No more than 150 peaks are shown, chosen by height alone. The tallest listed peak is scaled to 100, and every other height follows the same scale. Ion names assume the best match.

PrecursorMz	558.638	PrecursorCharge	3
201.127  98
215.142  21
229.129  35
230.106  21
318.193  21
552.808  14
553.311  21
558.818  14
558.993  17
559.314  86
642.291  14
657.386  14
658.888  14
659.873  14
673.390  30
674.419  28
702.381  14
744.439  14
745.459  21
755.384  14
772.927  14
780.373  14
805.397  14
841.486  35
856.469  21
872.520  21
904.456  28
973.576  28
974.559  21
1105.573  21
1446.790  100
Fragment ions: 673.390: y_6 | 744.439: y_7 | 872.520: y_8 | 973.576: y_9 | 552.808: y_10++ | 658.888: y_12++ | 229.129: b_2 | 755.384: b_14-H2O++ | 201.127: a_2
Candidate peptides:
  DIELVMTQASVSRPK: very likely, 90%
Formula: C71H124N20O24S; Cleavages seen: 7 of 14

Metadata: The study covers Arabidopsis thaliana and Zea mays. The peptides come from proteins digested with trypsin. Mass spectrometer used: TripleTOF 5600.